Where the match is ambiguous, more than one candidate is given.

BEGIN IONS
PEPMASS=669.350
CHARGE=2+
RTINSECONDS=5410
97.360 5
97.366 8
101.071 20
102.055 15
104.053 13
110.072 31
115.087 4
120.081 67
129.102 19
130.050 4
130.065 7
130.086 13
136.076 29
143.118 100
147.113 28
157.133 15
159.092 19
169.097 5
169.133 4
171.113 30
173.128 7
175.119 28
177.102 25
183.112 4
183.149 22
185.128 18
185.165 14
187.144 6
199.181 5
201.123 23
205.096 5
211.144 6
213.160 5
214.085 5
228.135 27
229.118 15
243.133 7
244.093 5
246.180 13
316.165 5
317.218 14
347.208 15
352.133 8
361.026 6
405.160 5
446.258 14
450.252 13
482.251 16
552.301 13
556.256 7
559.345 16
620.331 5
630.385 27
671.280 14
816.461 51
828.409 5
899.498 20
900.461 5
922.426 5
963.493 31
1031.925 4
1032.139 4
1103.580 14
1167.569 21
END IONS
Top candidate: GIGFM[Oxidation]WALEAVK
Chance of being right: 99%
Other candidates: none in contention
Modified residues: oxidation on M5 | Matched intensity: 66% | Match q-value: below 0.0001 | From protein: Aminotransferase (Pden_3984, A1B956)
Labelled peaks: 147.113 [y1 +K], 246.180 [y2 +V], 317.218 [y3 +A], 446.258 [y4 +E], 559.345 [y5 +L], 630.385 [y6 +A], 816.461 [y7 +W], 963.493 [y8 +M[Oxidation]], 482.251 [y8 2+], 1167.569 [y10 +GF], 171.113 [b2 +GI], 228.135 [b3 +G], 129.102 [y1-H2O], 130.086 [y1-NH3], 899.498 [y8-CH4SO], 450.252 [y8-CH4SO 2+], 1103.580 [y10-CH4SO], 143.118 [a2], 157.133 [internal AL-CO], 177.102 [internal GF-CO], 185.128 [internal AL], 205.096 [internal GF], 243.133 [internal LE], 352.133 [internal GFM[Oxidation]], 405.160 [internal M[Oxidation]WA], 102.055 [imm(E)], 104.053 [imm(M)], 120.081 [imm(F)], 159.092 [imm(W)]

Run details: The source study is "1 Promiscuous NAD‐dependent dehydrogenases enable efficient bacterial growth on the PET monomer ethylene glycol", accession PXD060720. The biological material was derived from Paracoccus denitrificans SD1. Experimental condition: material: cells. Protease used: trypsin. Fragmentation: HCD; instrument: Orbitrap Exploris 480.